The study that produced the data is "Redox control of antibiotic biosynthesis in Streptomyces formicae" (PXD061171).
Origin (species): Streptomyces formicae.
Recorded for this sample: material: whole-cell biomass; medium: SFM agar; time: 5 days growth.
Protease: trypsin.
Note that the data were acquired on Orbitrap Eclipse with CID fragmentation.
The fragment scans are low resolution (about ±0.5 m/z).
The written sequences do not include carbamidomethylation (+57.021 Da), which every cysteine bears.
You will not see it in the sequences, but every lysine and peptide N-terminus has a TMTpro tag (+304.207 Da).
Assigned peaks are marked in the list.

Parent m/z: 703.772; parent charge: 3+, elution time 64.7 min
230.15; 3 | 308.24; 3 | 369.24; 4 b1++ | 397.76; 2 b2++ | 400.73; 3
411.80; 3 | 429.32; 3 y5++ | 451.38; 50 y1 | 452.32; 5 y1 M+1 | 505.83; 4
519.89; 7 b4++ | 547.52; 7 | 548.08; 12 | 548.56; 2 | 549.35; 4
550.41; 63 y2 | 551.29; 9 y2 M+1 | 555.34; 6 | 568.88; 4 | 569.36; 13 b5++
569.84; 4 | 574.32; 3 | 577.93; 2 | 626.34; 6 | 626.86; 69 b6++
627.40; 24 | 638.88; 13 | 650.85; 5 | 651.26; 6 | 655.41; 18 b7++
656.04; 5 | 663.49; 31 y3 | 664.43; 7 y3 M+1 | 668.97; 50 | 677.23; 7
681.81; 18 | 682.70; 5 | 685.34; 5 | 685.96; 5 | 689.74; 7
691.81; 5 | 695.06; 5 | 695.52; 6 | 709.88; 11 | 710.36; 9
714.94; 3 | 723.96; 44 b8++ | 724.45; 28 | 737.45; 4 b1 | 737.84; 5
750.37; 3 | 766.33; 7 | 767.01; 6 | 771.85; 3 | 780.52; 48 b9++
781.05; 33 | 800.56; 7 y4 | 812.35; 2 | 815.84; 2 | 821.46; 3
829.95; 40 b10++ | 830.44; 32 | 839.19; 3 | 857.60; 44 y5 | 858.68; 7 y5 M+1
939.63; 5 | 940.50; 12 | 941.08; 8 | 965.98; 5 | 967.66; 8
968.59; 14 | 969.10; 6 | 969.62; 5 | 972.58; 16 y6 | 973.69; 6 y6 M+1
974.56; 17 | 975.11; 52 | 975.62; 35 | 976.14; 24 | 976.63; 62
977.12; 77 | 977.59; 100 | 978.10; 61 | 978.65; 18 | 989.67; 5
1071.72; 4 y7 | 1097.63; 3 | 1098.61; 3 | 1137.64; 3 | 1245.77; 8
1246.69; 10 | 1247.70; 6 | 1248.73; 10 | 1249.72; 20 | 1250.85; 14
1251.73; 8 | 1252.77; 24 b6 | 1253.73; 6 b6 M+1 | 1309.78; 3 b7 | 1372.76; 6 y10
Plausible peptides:
- KGPFVDGHLVK	99%
Calculated monoisotopic mass: 2108.2928 Da | Intensity explained: 36% | Bond coverage: 9 of 10 | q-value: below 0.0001 | Source protein: Small ribosomal subunit protein uS19 (rpsS, A0A291QE89) | Position in protein: 7-17 | Order not fixed by the main ion series: P3-F4